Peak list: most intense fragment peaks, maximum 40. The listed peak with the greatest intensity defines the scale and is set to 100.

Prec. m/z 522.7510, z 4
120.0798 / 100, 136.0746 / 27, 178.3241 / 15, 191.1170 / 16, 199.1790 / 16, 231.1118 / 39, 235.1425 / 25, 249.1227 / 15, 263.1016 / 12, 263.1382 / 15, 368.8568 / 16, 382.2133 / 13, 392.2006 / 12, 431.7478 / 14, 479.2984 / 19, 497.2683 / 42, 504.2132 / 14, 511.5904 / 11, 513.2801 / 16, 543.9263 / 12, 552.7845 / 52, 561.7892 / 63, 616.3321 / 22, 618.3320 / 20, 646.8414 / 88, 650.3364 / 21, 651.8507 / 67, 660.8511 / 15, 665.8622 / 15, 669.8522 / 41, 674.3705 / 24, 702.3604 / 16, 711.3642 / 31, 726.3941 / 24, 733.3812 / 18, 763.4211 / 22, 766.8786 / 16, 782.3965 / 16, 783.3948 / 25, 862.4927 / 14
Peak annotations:
513.2801: y5
650.3364: y6
763.4211: y7
382.2133: y7 2+
862.4927: y8
431.7478: y8 2+
497.2683: y9 2+
561.7892: y10 2+
618.3320: y11 2+
646.8414: y12 2+
711.3642: y13 2+
552.7845: y10-H2O 2+
702.3604: y13-H2O 2+
766.8786: y14-NH3 2+
249.1227: a2
263.1016: internal FD
120.0798: imm. F
Peptide call: EFFDQEGLEMVLHHTGAK 0.99
Error: -1.6 ppm; Share of listed intensity explained: 52%; Bonds covered: 9 of 17; Observed mass: 2086.975 Da; Termini: one end was not made by the enzyme; Residues the ladder does not order: E1-Q5, H14-K18

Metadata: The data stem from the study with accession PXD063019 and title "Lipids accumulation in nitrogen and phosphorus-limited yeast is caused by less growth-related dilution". Organisms in this study: Yarrowia lipolytica and Rhodotorula toruloides. Cleavage enzyme: trypsin. Tandem mass spectra were obtained by HCD.